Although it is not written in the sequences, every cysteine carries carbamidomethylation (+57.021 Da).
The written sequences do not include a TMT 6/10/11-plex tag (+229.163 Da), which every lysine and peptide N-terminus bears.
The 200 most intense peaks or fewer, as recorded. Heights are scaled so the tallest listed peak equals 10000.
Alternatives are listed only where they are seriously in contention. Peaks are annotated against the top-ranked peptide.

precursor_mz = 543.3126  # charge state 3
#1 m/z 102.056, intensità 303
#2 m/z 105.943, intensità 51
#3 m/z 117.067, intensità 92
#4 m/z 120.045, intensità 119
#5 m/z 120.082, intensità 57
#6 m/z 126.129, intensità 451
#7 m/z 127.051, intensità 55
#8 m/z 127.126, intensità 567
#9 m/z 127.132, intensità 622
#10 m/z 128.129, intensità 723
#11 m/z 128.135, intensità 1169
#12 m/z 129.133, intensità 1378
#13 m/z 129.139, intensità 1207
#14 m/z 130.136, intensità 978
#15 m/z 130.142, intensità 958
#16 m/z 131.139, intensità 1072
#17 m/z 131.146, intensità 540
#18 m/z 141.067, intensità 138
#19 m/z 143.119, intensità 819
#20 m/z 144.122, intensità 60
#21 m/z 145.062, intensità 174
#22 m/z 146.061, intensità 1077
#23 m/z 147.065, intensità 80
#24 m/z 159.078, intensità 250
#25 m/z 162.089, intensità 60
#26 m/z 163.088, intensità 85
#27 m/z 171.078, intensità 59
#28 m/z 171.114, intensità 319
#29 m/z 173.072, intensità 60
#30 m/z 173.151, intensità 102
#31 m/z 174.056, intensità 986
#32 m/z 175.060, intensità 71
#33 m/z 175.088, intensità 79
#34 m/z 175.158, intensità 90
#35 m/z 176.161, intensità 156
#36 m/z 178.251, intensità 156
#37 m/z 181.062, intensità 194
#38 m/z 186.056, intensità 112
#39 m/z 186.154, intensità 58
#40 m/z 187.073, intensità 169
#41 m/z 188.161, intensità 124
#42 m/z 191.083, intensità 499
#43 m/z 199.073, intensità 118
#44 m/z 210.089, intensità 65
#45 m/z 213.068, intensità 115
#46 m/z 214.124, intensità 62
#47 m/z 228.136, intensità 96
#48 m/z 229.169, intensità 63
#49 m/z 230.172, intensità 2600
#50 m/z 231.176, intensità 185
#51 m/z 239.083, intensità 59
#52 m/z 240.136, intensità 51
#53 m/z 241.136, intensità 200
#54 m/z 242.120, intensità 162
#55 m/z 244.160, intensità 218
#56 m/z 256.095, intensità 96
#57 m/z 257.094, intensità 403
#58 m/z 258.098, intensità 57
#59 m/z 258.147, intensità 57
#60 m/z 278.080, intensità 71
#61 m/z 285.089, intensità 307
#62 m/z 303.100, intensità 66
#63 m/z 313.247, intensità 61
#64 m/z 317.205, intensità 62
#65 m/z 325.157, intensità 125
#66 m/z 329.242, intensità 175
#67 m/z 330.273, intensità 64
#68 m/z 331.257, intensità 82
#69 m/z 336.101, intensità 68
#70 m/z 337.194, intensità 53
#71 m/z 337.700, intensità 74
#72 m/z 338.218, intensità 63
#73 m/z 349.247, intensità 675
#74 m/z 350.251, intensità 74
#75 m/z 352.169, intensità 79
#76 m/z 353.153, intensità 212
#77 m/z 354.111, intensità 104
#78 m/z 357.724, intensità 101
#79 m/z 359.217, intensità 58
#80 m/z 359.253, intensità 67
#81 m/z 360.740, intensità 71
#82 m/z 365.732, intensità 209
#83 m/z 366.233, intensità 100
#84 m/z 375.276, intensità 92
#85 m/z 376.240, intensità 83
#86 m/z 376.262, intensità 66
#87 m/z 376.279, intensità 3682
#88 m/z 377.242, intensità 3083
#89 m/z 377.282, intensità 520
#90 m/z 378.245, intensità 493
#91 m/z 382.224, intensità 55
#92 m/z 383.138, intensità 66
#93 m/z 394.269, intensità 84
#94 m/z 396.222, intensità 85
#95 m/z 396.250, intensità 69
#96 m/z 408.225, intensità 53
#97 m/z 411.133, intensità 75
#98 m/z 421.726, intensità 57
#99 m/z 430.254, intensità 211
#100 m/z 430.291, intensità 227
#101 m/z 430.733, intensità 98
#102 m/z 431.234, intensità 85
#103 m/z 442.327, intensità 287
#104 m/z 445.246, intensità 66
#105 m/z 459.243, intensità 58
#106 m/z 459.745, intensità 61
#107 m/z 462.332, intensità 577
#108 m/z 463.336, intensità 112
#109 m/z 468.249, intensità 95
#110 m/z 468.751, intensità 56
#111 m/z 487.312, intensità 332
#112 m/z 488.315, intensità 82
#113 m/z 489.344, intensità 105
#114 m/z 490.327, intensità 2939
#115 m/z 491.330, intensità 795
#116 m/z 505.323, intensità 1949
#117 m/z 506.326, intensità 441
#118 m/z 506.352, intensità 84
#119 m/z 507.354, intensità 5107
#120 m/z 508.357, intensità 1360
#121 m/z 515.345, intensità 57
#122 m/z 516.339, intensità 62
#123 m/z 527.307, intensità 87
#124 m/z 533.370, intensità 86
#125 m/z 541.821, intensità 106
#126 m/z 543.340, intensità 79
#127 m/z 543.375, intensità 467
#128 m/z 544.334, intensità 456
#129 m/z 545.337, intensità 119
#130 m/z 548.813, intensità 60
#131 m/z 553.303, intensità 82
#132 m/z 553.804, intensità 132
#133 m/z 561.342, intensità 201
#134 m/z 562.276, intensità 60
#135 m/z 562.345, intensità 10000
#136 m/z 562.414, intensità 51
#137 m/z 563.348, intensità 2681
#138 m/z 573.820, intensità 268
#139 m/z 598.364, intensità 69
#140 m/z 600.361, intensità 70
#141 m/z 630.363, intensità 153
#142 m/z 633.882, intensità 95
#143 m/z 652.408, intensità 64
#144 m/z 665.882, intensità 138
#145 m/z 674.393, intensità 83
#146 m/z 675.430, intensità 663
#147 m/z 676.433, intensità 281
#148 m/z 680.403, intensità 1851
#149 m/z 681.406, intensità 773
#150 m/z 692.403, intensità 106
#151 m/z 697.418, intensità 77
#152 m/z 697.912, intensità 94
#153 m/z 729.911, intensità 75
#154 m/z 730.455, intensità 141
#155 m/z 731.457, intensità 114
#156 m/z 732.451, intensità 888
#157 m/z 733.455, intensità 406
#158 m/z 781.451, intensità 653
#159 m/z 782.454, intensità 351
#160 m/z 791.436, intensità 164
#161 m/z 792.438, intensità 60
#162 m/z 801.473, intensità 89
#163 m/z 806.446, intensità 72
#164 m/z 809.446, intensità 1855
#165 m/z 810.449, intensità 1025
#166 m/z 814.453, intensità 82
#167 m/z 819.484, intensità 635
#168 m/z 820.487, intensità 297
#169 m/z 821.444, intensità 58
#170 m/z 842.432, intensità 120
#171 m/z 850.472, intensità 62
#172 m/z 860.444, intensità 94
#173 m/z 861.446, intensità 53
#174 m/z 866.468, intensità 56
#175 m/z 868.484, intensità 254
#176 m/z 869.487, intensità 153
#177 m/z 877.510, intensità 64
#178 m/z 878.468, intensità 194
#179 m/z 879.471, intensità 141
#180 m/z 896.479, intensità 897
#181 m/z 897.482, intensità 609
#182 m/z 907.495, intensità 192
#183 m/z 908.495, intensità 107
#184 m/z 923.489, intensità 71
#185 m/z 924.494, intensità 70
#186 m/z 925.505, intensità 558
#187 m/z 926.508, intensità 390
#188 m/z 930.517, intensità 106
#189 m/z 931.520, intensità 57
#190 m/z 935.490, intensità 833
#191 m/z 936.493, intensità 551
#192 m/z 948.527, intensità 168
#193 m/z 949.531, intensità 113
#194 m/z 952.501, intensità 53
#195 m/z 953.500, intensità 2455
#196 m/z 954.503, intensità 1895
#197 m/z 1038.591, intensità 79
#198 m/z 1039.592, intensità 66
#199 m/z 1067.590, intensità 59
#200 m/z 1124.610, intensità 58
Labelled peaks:
y1 +K	376.279
y2 +E	505.323
y3 +G	562.345
y4 +L	675.430
y4(2+)	338.218
y5 +G	732.451
y6 +S	819.484
y7 +E	948.527
b1 +F	377.242
b2 +L	490.327
b3 +W(kyn)	680.403
b4 +E	809.446
b5 +S	896.479
b6 +G	953.500
y1-17	359.253
y2-18	487.312
y2-18(2+)	244.160
y3-18	544.334
y5-18(2+)	357.724
y6-18	801.473
y7-18	930.517
b4-18	791.436
b5-18	878.468
b6-18	935.490
a1	349.247
a2	462.332
a3	652.408
a4	781.451
a5	868.484
a6	925.505
SG-28 internal	117.067
SG-18 internal	127.051
GL-28 internal	143.119
SG internal	145.062
GE-28 internal	159.078
GL internal	171.114
GE internal	187.073
GLG internal	228.136
SGL-18 internal	240.136
SGL internal	258.147
imm(E)	102.056
imm(F)	120.082
intact tag	230.172
reporter	126.129
reporter	127.126
reporter	127.132
reporter	128.129
reporter	128.135
reporter	129.133
reporter	129.139
reporter	130.136
reporter	130.142
reporter	131.139
reporter	131.146
GL-28 internal+i	144.122
intact tag+i	231.176
a1+i	350.251
y1+i	377.282
b1+i	378.245
a2+i	463.336
y2-18+i	488.315
b2+i	491.330
y2+i	506.326
y3-18+i	545.337
y3+i	563.348
y4+i	676.433
b3+i	681.406
y5+i	733.455
a4+i	782.454
b4-18+i	792.438
b4+i	810.449
y6+i	820.487
a5+i	869.487
b5-18+i	879.471
b5+i	897.482
a6+i	926.508
y7-18+i	931.520
b6-18+i	936.493
y7+i	949.531
b6+i	954.503
Assignment: FLW(kyn)ESGLGEK
Conf.: fairly high
Theoretical neutral mass: 1626.9023 Da
Precursor error: +8.4 ppm
Share of listed intensity explained: 75%
Bonds covered: 9 of 9
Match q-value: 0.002
Source protein: Cobyric acid synthase (cobQ, B8G242)
Location: 320-329
Species: Desulfitobacterium hafniense
Observed mass: 1626.916 Da
Stretches of unproven order: none

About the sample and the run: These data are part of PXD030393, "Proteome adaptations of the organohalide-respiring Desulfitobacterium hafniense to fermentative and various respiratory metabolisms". Sample species: Desulfitobacterium hafniense DCB-2. The enzyme used for digestion was trypsin. The instrument in this experiment was Orbitrap Fusion Lumos; ions were fragmented by HCD.